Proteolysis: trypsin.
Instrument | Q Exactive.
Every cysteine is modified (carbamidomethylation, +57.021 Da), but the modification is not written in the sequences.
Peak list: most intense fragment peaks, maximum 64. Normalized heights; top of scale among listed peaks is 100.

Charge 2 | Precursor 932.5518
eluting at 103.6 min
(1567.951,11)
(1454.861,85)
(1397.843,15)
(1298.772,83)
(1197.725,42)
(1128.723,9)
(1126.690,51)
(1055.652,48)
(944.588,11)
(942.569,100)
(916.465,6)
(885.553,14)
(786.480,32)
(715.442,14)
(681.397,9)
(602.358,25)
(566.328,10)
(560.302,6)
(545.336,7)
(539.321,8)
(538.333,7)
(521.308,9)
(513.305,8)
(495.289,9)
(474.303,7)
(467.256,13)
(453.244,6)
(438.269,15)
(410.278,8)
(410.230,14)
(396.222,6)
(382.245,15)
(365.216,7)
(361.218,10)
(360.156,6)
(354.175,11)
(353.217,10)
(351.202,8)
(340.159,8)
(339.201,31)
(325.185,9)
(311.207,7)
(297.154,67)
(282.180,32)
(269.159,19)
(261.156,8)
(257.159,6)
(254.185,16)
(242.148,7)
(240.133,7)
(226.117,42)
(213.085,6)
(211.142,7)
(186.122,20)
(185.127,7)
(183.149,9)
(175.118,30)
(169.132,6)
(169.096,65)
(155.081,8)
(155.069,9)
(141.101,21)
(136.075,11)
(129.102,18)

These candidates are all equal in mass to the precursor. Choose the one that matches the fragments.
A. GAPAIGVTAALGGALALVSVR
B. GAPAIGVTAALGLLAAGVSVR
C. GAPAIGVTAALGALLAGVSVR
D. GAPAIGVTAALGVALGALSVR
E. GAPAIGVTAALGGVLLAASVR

Answer: D

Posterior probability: 0.99
Annotation: 141.10 int. AP-CO | 169.10 int. AP | 175.12 y1 | 185.13 int. AI | 226.12 b3 | 240.13 int. APA | 242.15 int. AIG | 257.16 y2-NH3 | 269.16 a4 | 282.18 int. PAI | 297.15 b4 | 339.20 int. PAIG | 353.22 int. APAI | 361.22 y3 | 438.27 int. PAIGV | 467.26 b6 | 474.30 y4 | 538.33 a7 | 545.34 y5 | 566.33 b7 | 602.36 y6 | 715.44 y7 | 786.48 y8 | 885.55 y9 | 942.57 y10 | 1055.65 y11 | 1126.69 y12 | 1197.73 y13 | 1298.77 y14 | 1397.84 y15 | 1454.86 y16 | 1567.95 y17